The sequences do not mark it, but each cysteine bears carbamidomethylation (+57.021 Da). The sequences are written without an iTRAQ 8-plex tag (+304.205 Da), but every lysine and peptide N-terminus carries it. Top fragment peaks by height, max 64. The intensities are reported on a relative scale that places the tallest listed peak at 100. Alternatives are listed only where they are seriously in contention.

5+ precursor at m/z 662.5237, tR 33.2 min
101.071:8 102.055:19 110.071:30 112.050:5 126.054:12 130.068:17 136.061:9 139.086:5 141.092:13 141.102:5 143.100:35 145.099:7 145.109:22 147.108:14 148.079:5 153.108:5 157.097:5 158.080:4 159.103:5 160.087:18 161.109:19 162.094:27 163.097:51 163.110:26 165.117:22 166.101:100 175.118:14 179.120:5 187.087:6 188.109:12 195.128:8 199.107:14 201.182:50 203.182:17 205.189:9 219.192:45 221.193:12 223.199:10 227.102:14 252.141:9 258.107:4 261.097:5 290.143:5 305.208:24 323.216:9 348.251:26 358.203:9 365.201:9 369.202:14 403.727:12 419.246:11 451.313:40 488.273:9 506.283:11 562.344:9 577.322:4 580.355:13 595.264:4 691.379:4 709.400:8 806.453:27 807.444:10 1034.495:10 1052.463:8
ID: NSAADSSDHVDS[+79.9663]EEEKIPEEK (75%) or NSAADS[+79.9663]SDHVDSEEEKIPEEK (10%)
Marked peaks for the leading candidate:
102.055,imm. E
110.071,imm. H
305.208,whole tag
403.727,y(4)^2
419.246,b(1)
451.313,y(1)
488.273,b(2)-H2O
506.283,b(2)
562.344,y(2)-H2O
577.322,b(3)
580.355,y(2)
595.264,b(9)^2
691.379,y(3)-H2O
709.400,y(3)
806.453,y(4)
1052.463,b(8)

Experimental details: The specimen is from Drosophila melanogaster. The protein sample was treated with trypsin for digestion. Measured on Q Exactive HF (HCD).